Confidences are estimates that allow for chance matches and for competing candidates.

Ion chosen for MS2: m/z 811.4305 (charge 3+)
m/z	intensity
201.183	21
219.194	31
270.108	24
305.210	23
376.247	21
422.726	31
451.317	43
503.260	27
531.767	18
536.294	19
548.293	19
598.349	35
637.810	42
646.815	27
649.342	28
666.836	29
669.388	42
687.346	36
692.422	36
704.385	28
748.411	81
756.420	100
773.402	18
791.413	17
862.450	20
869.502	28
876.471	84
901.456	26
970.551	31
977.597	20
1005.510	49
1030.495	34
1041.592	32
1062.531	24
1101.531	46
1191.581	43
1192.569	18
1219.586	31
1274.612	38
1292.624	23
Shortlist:
  (+304.21)-AGDTVQEGETVATLSAM(+15.99)K(+304.21) (0.99)
PTMs: an iTRAQ 8-plex tag on the N-terminus, oxidation on M17 and an iTRAQ 8-plex tag on K18
Elemental formula: C88[13C]14H174N26[15N]2O37S
Intensity explained: 58%
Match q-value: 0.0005
Explained peaks: 451.317 = y1, 598.349 = y2, 669.388 = y3, 756.420 = y4, 869.502 = y5, 970.551 = y6, 1041.592 = y7, 376.247 = b1, 548.293 = b3, 649.342 = b4, 748.411 = b5, 876.471 = b6, 1005.510 = b7, 1062.531 = b8, 1191.581 = b9, 1292.624 = b10, 692.422 = y4-CH4SO, 1274.612 = b10-H2O, 305.210 = intact tag

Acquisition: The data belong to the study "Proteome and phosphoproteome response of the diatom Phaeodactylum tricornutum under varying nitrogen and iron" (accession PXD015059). In terms of species, the sample is from Phaeodactylum tricornutum. Experimental condition: material: cells. Protease used: trypsin. Measurements were performed with LTQ Orbitrap Velos as the instrument.